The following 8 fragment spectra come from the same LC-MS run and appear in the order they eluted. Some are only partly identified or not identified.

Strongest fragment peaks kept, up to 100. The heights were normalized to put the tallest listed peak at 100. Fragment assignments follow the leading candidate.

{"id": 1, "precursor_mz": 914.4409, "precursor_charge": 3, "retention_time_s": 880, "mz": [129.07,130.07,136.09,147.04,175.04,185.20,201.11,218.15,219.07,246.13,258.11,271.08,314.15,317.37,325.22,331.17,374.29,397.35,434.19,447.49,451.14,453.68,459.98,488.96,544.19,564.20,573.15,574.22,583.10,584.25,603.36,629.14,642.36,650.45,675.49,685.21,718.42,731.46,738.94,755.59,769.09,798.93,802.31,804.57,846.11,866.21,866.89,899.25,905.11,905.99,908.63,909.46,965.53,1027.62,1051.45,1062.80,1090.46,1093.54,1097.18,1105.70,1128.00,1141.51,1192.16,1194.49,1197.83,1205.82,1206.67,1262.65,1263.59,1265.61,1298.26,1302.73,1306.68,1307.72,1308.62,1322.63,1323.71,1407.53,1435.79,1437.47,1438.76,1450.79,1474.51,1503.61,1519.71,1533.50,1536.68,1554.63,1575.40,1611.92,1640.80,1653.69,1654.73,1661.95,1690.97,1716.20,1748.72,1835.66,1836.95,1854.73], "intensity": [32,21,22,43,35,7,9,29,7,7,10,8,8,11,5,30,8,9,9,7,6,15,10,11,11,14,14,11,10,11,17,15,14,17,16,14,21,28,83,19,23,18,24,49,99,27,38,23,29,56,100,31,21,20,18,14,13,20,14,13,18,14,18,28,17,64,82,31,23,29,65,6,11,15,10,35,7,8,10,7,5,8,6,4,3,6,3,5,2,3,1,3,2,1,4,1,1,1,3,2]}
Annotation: {"y1 +K": 147.04, "y2 +A": 218.15, "y3 +L": 331.17, "y10": 1051.45, "y12 +VD": 1265.61, "y17": 1748.72, "y19^3+ +IS": 650.45, "b6^2+": 397.35, "b7^2+ +I": 453.68, "b13^2+": 738.94, "b15^2+ +VD": 846.11, "b17^3+ +YA": 642.36, "b18^3+ +Q": 685.21, "b19^2+ +A": 1062.80, "b21^2+ +SA": 1141.51, "b22^2+ +E": 1205.82, "b22^3+": 804.57, "b23^2+ +L": 1262.65, "b24^2+ +A": 1298.26, "y2-NH3": 201.11, "y3-NH3": 314.15, "b20-H2O^2+": 1097.18, "a1 or y1-H2O": 129.07, "b10^2+ or y11^2+": 584.25, "p-H2O^3+": 908.63, "imm. Y": 136.09}
Rank 1: RK(+42.01)AEEHISSSHGDVDYAQASAELAK (85%) or anything else (15%)
Modifications: acetylation on K2
Elemental formula: C115H181N35O43
Precursor mass error: -1.6 ppm
Order not fixed by the main ion series: R1-H6, S9-D13, V14-D15, Y16-A17, S20-A21

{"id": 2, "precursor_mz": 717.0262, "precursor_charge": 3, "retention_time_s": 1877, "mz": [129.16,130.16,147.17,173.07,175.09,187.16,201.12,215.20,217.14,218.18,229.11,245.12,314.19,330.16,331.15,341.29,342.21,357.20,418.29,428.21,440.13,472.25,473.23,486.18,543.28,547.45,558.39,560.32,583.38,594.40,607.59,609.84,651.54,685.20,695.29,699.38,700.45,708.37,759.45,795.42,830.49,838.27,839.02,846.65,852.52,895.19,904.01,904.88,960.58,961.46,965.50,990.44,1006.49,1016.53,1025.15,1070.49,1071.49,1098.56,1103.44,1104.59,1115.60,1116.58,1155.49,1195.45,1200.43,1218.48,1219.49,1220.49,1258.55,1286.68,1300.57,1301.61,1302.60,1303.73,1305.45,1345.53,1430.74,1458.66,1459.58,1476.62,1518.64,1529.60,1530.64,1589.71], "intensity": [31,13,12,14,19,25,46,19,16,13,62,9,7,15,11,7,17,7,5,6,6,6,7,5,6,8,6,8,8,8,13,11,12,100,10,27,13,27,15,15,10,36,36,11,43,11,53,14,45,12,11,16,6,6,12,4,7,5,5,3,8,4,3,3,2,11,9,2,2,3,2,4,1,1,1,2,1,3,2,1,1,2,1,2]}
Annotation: {"y1 +K": 147.17, "y2 +A": 218.18, "y10": 1115.60, "y10^2+": 558.39, "y12 +GE": 1301.61, "y12^2+": 651.54, "y13 +E": 1430.74, "y14^2+ +S": 759.45, "y16^2+ +SA": 838.27, "y17^2+ +M": 904.01, "y18^2+ +I": 960.58, "y19^2+ +E": 1025.15, "b2 +VE": 229.11, "b3 +I": 342.21, "b4 +M": 473.23, "b5 +S": 560.32, "y1-H2O": 129.16, "y10-NH3": 1098.56, "a2": 201.12, "y10 iso1": 1116.58, "y12 iso1": 1302.60}
Rank 1: VEIMSASEGEHGGYKEIIAK with an M+1 precursor (99%)
Modifications: none
Elemental formula: C93H150N24O32S
Order not fixed by the main ion series: G9-E10, H11-I18

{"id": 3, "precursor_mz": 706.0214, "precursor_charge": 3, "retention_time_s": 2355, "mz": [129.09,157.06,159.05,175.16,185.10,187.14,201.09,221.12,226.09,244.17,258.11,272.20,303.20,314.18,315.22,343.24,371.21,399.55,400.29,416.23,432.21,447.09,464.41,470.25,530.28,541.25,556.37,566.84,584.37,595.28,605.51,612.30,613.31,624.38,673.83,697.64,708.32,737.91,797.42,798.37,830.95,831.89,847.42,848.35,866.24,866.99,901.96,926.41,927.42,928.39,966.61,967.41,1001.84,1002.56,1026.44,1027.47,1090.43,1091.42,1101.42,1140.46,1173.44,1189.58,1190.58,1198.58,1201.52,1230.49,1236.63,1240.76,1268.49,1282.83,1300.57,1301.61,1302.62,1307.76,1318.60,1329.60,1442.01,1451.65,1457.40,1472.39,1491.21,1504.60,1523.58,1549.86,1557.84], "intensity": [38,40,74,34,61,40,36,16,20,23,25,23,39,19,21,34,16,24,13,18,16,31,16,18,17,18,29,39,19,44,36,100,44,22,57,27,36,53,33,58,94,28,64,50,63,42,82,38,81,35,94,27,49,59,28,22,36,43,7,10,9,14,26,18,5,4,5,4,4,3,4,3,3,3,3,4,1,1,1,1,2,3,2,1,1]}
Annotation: {"y1 +R": 175.16, "y3 +GA": 303.20, "y4 +I": 416.23, "y5 +N": 530.28, "y8 +STE": 847.42, "y10 +NE": 1090.43, "y11 +V": 1189.58, "y11^2+": 595.28, "y12 +Q(+0.98)": 1318.60, "y13 +W": 1504.60, "b4": 470.25, "b5 +A": 541.25, "b6 +A": 612.30, "b7 +W": 798.37, "b7^2+": 399.55, "b8 +Q(+0.98)": 927.42, "b8^2+": 464.41, "b9 +V": 1026.44, "b10 +N": 1140.46, "y1-H2O": 157.06, "y12-H2O": 1300.57, "a1": 129.09, "a6": 584.37, "imm. W": 159.05, "b6 iso1": 613.31, "b8 iso1": 928.39, "b9 iso1": 1027.47, "y12-H2O iso1": 1301.61}
Rank 1: RIAEAAWQ(+0.98)VNESTENIGAR (85%) or RIAEAAWQVN(+0.98)ESTENIGAR (10%)
Positional isomers that this scan does not fully resolve.
Modifications: deamidation on Q8
Elemental formula: C89H142N28O32
Precursor mass error: +3.7 ppm
Order not fixed by the main ion series: R1-E4, S12-E14, G17-A18

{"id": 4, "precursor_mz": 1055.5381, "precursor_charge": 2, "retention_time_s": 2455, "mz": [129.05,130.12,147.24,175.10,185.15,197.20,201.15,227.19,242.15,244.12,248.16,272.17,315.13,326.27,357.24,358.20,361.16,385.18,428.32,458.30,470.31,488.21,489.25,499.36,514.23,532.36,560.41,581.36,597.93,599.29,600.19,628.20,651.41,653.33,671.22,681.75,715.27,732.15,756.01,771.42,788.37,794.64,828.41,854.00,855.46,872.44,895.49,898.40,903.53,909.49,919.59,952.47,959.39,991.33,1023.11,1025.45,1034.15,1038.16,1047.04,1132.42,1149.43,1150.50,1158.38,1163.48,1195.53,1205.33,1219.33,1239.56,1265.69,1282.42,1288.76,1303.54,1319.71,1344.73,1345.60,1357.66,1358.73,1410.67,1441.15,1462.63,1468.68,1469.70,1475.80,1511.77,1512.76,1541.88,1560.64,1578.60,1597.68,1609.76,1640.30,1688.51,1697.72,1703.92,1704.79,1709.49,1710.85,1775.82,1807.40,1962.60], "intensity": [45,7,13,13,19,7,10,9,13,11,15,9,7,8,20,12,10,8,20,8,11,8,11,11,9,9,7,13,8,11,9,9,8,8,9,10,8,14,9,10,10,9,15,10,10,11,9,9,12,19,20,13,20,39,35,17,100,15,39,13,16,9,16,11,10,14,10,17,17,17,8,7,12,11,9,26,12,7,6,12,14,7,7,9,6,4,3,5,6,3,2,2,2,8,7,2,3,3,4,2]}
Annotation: {"y1 +K": 147.24, "y2 +T": 248.16, "y3 +L": 361.16, "y4 +K(+43.01)": 532.36, "y6 +FD": 794.64, "y7 +T": 895.49, "y8 +G": 952.47, "y10 +QD": 1195.53, "y11 +S": 1282.42, "y12 +Q": 1410.67, "y13 +T": 1511.77, "b2 +LK": 242.15, "b3 +D": 357.24, "b4 +L": 470.31, "b5 +E": 599.29, "b7 +TQ": 828.41, "b10 +SQD": 1158.38, "b14": 1578.60, "y1-H2O": 129.05, "y4-H2O": 514.23, "b5-H2O": 581.36, "b8-NH3": 898.40, "b9-H2O": 1025.45, "b14-H2O": 1560.64, "y13 iso1": 1512.76}
Rank 1: LKDLETQSQDGTFDK(+43.01)LTK (90%)
Modifications: carbamylation on K15
Elemental formula: C90H148N24O34
Precursor mass error: +1.3 ppm
Order not fixed by the main ion series: L1-K2, Q9-D10, F13-D14

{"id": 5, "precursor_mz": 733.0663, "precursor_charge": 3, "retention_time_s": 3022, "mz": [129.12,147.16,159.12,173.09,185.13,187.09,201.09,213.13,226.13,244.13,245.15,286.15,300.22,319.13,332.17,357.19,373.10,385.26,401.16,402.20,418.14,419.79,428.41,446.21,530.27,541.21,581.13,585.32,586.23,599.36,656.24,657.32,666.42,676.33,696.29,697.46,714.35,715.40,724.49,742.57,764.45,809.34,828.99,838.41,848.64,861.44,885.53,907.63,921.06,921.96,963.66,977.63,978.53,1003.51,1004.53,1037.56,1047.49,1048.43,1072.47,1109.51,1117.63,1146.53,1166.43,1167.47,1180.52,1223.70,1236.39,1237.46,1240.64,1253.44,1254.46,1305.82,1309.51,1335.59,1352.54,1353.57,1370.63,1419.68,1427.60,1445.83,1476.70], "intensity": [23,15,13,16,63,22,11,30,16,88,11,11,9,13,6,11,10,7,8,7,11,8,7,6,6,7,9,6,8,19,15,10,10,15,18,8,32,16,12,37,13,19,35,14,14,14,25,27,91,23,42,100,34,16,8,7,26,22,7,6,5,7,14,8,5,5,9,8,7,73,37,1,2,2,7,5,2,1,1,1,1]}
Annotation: {"y1 +K": 147.16, "y2 +P": 244.13, "y3 +L": 357.19, "y4 +A": 428.41, "y5 +L": 541.21, "y13^2+": 742.57, "y17^3+": 666.42, "b2 +SI": 201.09, "b5^2+ +LER": 300.22, "b6 +D": 714.35, "b13^2+": 764.45, "b14^2+ +E": 828.99, "b15^2+ +L": 885.53, "b16^2+ +A": 921.06, "b17^2+ +L": 977.63, "y1-H2O": 129.12, "y2-H2O": 226.13, "b6-H2O": 696.29, "b10-NH3": 1180.52, "a2": 173.09, "a3": 286.15, "b5 or b10^2+": 599.36, "b6-H2O iso1": 697.46, "b6 iso1": 715.40}
Rank 1: SILERDVRIN(+0.98)SNEELALPK (75%) or SILERDVRINSN(+0.98)EELALPK (20%)
Positional isomers that this scan does not fully resolve.

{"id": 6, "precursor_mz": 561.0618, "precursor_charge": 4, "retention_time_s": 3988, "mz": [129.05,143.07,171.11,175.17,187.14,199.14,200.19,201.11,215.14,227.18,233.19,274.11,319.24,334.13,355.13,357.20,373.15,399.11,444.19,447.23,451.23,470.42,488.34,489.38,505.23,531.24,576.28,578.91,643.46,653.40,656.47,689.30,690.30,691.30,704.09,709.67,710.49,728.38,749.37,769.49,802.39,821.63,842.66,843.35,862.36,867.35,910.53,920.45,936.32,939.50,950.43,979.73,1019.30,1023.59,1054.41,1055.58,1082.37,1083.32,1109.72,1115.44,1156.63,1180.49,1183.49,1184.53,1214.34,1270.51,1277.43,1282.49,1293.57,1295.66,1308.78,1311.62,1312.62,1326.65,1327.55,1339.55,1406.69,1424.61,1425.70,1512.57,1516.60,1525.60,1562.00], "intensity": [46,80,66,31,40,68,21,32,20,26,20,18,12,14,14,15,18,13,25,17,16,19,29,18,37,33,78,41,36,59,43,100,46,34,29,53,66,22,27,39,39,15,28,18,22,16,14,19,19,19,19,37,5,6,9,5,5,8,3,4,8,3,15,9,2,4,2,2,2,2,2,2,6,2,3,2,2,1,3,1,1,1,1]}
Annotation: {"y1 +R": 175.17, "y2 +V": 274.11, "y5 +SGS": 505.23, "y6 +A": 576.28, "y7 +I": 689.30, "y8 +I": 802.39, "y9 +H": 939.50, "y9^2+": 470.42, "y10 +N(+0.98)": 1054.41, "y11 +E": 1183.49, "y12 +K": 1311.62, "y12^2+": 656.47, "y13 +I": 1424.61, "y14^2+ +L": 769.49, "y15^2+ +F": 843.35, "y17^2+ +DA": 936.32, "y18^2+ +S": 979.73, "y18^3+": 653.40, "y20^3+ +GL": 710.49, "b2 +LG": 171.11, "y5-NH3": 488.34, "y13-H2O": 1406.69, "a2": 143.07, "y7 iso1": 690.30, "y10 iso1": 1055.58, "y11 iso1": 1184.53}
Rank 1: LGLSDAFLIKEN(+0.98)HIIASGSVR (98%)
Modifications: deamidation on N12
Elemental formula: C100H165N27O31
Precursor mass error: +0.7 ppm
Order not fixed by the main ion series: D5-A6, S17-S19

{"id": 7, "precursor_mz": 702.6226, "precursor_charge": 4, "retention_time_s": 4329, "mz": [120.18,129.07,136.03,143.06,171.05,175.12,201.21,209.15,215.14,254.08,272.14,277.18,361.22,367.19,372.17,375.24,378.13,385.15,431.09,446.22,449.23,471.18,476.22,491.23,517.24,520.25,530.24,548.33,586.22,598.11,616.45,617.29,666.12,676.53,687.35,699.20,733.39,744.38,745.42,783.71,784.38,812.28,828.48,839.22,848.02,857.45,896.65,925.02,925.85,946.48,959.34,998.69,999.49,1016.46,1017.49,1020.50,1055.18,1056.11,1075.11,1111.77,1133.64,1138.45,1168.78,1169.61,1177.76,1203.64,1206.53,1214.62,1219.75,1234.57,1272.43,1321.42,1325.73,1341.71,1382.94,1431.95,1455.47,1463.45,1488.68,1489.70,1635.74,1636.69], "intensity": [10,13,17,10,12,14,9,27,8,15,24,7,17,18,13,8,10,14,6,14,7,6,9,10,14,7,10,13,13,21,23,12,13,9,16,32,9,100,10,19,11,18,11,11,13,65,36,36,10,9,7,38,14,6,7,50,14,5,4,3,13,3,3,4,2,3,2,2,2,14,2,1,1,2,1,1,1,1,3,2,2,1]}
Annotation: {"y1 +R": 175.12, "y3 +SV": 361.22, "y4 +N(+0.98)": 476.22, "y8": 946.48, "y9^2+ +L": 530.24, "y12^2+ +LHR": 733.39, "y14^2+ +QT": 848.02, "y15^2+ +P": 896.65, "y15^3+": 598.11, "y16^2+ +G": 925.02, "y17^2+ +F": 998.69, "y17^3+": 666.12, "y18^2+ +I": 1055.18, "y19^2+ +I": 1111.77, "y20^2+ +D": 1169.61, "b2 +AH": 209.15, "b3 +Y": 372.17, "b4 +V": 471.18, "b5 +D": 586.22, "b6 +I": 699.20, "b9 +IFG": 1016.46, "y13^2+ or a7": 784.38, "imm. F": 120.18, "imm. Y": 136.03}
Rank 1: AHYVDIIFGPQTLHRLPEMIN(+0.98)SVR (98%)
Modifications: deamidation on N21
Elemental formula: C127H199N35O35S
Precursor mass error: +0.9 ppm
Order not fixed by the main ion series: A1-H2, Q11-T12, L13-R15, P17-I20, S22-V23

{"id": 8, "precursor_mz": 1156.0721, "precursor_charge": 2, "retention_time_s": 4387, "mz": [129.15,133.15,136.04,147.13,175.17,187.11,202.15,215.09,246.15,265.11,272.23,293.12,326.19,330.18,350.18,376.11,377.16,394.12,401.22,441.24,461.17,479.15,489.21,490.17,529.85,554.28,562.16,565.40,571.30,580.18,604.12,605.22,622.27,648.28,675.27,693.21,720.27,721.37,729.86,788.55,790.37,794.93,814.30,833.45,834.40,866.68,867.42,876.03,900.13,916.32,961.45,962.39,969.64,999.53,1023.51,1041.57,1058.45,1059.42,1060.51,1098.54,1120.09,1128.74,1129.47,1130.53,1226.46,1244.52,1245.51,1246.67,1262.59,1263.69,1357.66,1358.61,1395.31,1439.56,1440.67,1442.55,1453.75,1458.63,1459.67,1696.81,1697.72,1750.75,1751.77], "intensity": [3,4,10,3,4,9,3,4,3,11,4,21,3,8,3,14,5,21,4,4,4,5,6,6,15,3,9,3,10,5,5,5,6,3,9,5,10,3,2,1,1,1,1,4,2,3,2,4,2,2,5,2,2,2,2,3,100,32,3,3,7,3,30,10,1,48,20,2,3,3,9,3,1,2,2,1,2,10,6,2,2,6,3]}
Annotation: {"y1 +R": 175.17, "y2 +A": 246.15, "y3 +M": 377.16, "y4 +L": 490.17, "y5 +D": 605.22, "y6 +D": 720.27, "y8 +QI": 961.45, "y9 +P": 1058.45, "y10 +A": 1129.47, "y10^2+": 565.40, "y11 +D": 1244.52, "y12 +I": 1357.66, "y13 +T": 1458.63, "y15 +YE": 1750.75, "y15^2+": 876.03, "b2 +DA": 187.11, "b12^2+": 675.27, "y11-H2O": 1226.46, "y13-H2O": 1440.67, "a3": 272.23, "imm. Y": 136.04, "y6 iso1": 721.37, "y8 iso1": 962.39, "y9 iso1": 1059.42, "y10 iso1": 1130.53, "y11 iso1": 1245.51, "y12 iso1": 1358.61, "y15 iso1": 1751.77}
Rank 1: DALMKYETIDAPQIDDLMAR with an M+2 precursor (90%)
Modifications: none
Elemental formula: C99H161N25O34S2
Order not fixed by the main ion series: D1-A2, L3-K5, Y6-E7, Q13-I14

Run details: The proteins underwent trypsin digestion. Data were collected with HCD fragmentation on Orbitrap Fusion. The fragment scans are low resolution (about ±0.5 m/z).